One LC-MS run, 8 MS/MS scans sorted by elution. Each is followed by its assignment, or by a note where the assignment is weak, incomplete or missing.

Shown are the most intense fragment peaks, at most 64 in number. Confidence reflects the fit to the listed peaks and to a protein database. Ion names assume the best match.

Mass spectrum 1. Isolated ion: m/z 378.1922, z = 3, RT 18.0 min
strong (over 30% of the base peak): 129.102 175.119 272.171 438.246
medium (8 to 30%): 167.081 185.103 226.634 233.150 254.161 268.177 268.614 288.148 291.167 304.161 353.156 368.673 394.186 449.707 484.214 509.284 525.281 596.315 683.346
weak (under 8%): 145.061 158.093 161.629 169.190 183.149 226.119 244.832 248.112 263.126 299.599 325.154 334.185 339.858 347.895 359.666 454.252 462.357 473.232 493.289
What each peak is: 175.119: y1 +R, 272.171: y2 +P, 268.614: y4++ +PS[Phospho], 158.093: y1-NH3, 254.161: y2-H2O, 438.246: y4-H3PO4, 525.281: y5-H3PO4, 268.177: b2-NH3, 493.289: b4-NH3
Possible identities:
#1 KRPQSPS[Phospho]PR (98%)
Monoisotopic mass: 1131.5550 Da

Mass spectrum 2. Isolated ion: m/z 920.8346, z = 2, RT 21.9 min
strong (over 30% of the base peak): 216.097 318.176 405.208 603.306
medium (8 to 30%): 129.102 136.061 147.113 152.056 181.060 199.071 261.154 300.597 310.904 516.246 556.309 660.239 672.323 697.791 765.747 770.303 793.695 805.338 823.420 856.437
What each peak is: 147.113: y1 +K, 261.154: y3 +GG, 318.176: y4 +G, 405.208: y5 +S, 603.306: y7 +PT, 770.303: y8 +S[Phospho], 216.097: b2 +SQ, 129.102: y1-H2O, 672.323: y8-H3PO4, 199.071: b2-NH3
Possible identities:
#1 SQS[Phospho]SDTEQQS[Phospho]PTSGGGK (35%)
#2 SQSS[Phospho]DTEQQS[Phospho]PTSGGGK (30%)
#3 SQSSDT[Phospho]EQQS[Phospho]PTSGGGK (20%)

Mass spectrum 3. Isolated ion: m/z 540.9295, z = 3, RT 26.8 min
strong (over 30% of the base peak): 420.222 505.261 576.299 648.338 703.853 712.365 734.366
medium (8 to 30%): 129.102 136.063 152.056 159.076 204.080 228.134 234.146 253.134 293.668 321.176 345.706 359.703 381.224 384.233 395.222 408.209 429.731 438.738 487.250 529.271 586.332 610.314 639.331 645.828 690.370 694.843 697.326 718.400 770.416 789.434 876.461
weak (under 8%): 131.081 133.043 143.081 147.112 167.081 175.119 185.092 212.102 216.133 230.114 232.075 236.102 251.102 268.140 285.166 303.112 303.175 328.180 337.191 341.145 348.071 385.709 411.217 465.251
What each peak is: 147.112: y1 +K, 234.146: y2 +S, 321.176: y3 +S, 408.209: y4 +S, 505.261: y5 +P, 253.134: y5++, 576.299: y6 +A, 734.366: y8 +SA, 697.326: y14++, 228.134: b2 +VQ, 384.233: b3 +R, 129.102: y1-H2O, 216.133: y2-H2O, 487.250: y5-H2O, 648.338: y14-H3PO4++, 712.365: y15-H3PO4++, 718.400: b7-H3PO4, 359.703: b7-H3PO4++, 789.434: b8-H3PO4, 395.222: b8-H3PO4++, 876.461: b9-H3PO4, 438.738: b9-H3PO4++, 131.081: internal AS-CO, 143.081: internal AA, 159.076: internal AS, 167.081: internal PS-H2O, 185.092: internal PS, 212.102: internal AAS-H2O, 230.114: internal AAS, 285.166: internal QR
Possible identities:
#1 VQRPPS[Phospho]AASAAPSSSK (99%)
Monoisotopic mass: 1619.7668 Da

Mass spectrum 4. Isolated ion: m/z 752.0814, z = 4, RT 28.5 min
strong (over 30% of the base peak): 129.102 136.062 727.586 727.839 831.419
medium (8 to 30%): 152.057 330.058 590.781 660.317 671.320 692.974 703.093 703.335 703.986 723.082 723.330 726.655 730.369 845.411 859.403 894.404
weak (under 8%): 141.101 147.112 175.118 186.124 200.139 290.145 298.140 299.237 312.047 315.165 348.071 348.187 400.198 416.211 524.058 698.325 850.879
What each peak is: 147.112: y1 +K, 348.187: y4 +GGS, 831.419: y9, 850.879: y16++, 894.404: y17++ +S, 200.139: b2 +KA, 315.165: b3 +D, 416.211: b4 +T, 730.369: b7 +EGK, 129.102: y1-H2O, 698.325: y13-NH3++, 845.411: y17-H3PO4++, 298.140: b3-NH3, 400.198: b8-H3PO4++, 727.586: parent-H3PO4++++, 186.124: internal GK, 727.839: parent-H3PO4++++ isotope
Possible identities:
#1 KADTEGKS[Phospho]PSHSSSNRPFT[Phospho]PPTSTGGSK (55%)
#2 KADTEGKS[Phospho]PSHSSS[Phospho]NRPFTPPTSTGGSK (10%)
#3 KADTEGKS[Phospho]PSHSS[Phospho]SNRPFTPPTSTGGSK (5%)
#4 KADT[Phospho]EGKSPSHSSSNRPFT[Phospho]PPTSTGGSK (5%)

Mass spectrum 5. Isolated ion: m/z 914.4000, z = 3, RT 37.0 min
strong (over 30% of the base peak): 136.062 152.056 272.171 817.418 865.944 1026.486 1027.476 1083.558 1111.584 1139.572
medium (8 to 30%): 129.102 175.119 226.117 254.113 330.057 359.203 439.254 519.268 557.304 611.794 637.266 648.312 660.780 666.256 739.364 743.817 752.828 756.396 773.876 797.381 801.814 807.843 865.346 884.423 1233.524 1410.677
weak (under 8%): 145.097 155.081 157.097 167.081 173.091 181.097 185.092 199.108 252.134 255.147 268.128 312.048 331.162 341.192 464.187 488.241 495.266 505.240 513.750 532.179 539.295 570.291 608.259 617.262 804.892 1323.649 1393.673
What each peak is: 175.119: y1 +R, 272.171: y2 +P, 359.203: y3 +S, 557.304: y5 +PT, 666.256: y13++, 801.814: y16++ +PSS, 173.091: b2 +AT, 331.162: b4 +AS, 341.192: b7++ +PRP, 1026.486: b11, 513.750: b11++, 1139.572: b12 +I, 570.291: b12++, 1323.649: b14 +PS, 1410.677: b15 +S, 255.147: y2-NH3, 539.295: y5-H2O, 797.381: y9-H3PO4, 884.423: y10-H3PO4, 1233.524: y13-H3PO4, 617.262: y13-H3PO4++, 660.780: y14-H3PO4++, 752.828: y16-H3PO4++, 155.081: b2-H2O, 226.117: b3-H2O, 505.240: b11-NH3++, 1393.673: b15-NH3, 145.097: a2, 1111.584: a12, 157.097: internal SP-CO, 167.081: internal SP-H2O, 181.097: internal PT-H2O, 185.092: internal SP, 199.108: internal PT
Possible identities:
#1 ATASPRPSSGNIPSSPT[Phospho]ASGGGS[Phospho]PTSPR (65%)
#2 ATASPRPSSGNIPSSPTAS[Phospho]GGGS[Phospho]PTSPR (10%)
#3 ATASPRPSSGNIPSSPT[Phospho]ASGGGSPTS[Phospho]PR (5%)

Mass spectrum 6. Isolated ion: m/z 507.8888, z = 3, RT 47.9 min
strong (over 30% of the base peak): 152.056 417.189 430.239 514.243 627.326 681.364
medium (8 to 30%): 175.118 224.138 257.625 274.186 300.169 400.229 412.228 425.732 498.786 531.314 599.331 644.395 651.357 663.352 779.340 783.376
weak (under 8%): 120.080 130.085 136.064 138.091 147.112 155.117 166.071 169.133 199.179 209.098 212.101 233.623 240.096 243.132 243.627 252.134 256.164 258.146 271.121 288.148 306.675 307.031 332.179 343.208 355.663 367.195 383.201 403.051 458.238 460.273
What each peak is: 175.118: y1 +R, 274.186: y2 +V, 288.148: b2 +MR, 417.189: b3 +E, 209.098: b3++, 514.243: b4 +P, 257.625: b4++, 627.326: b5 +L, 343.208: y3-H3PO4, 430.239: y4-H3PO4, 355.663: y6-H3PO4++, 271.121: b2-NH3, 136.064: b2-NH3++, 783.376: b7-H3PO4, 599.331: a5, 383.201: internal REP
Possible identities:
#1 MREPLSS[Phospho]ISS[Phospho]VR (65%)
#2 MREPLS[Phospho]SISS[Phospho]VR (25%)
#3 MREPLSS[Phospho]IS[Phospho]SVR (5%)

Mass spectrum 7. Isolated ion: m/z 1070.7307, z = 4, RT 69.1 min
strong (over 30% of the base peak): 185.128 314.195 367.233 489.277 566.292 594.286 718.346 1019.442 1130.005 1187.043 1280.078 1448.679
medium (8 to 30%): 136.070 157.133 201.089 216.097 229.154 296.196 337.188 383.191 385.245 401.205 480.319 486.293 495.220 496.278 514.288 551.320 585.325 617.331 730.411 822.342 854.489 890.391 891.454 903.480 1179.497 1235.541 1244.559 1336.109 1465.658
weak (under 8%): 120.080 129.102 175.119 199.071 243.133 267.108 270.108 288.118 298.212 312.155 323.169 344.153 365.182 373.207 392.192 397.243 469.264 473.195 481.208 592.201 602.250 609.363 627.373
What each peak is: 489.277: y4, 718.346: y6 +ND, 890.391: y8 +GD, 1019.442: y9 +E, 185.128: b2 +LA, 401.205: b4 +ES, 514.288: b5 +L, 627.373: b6 +L, 129.102: y1-H2O, 1179.497: y20-H3PO4++, 383.191: b4-H2O, 496.278: b5-H2O, 609.363: b6-H2O, 157.133: a2, 373.207: a4, 486.293: a5, 270.108: internal AES-H2O, 288.118: internal AES, 298.212: internal LLA, 385.245: internal SLLA, 617.331: internal PKDYL, 730.411: internal PKDYLL
Possible identities:
#1 LAESLLALSQQEELADLPKDYLLS[Phospho]ES[Phospho]EDEGDNDGERK (25%)
#2 LAESLLALSQQEELADLPKDY[Phospho]LLS[Phospho]ESEDEGDNDGERK (20%)
#3 LAESLLALSQQEELADLPKDY[Phospho]LLSES[Phospho]EDEGDNDGERK (15%)
#4 LAESLLALS[Phospho]QQEELADLPKDYLLS[Phospho]ESEDEGDNDGERK (10%)

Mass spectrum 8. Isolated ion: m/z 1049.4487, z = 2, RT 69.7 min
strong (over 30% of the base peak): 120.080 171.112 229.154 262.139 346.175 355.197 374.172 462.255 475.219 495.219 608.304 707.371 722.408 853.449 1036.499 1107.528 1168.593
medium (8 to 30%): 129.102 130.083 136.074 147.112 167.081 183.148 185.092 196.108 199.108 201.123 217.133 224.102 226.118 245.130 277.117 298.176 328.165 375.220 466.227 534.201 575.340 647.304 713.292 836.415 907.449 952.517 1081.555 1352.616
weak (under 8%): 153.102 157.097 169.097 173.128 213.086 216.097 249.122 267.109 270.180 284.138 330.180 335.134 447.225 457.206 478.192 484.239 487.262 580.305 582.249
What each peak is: 147.112: y1 +K, 262.139: y2 +D, 375.220: y3 +L, 462.255: y4 +S, 575.340: y5 +L, 722.408: y6 +F, 853.449: y7 +M, 952.517: y8 +V, 1081.555: y9 +E, 1168.593: y10 +S, 199.108: b2 +TP, 346.175: b3 +F, 475.219: b4 +E, 129.102: y1-H2O, 836.415: y7-NH3, 328.165: b3-H2O, 457.206: b4-H2O, 171.112: a2, 447.225: a4, 173.128: internal LS-CO, 201.123: internal LS, 216.097: internal QS, 217.133: internal PF-CO, 245.130: internal PF, 249.122: internal FE-CO, 277.117: internal FE, 374.172: internal PFE, 534.201: internal PFEC[Carbamidomethyl], 120.080: imm. F
Possible identities:
#1 TPFEC[Carbamidomethyl]S[Phospho]QSEVMFLSLDK (98%)
Monoisotopic mass: 2096.8836 Da

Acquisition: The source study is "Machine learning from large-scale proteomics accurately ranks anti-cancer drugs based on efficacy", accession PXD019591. Sample species: Homo sapiens. Sample conditions: material: cancer cell line. The sample was digested using trypsin. The spectra were recorded on Q Exactive Plus.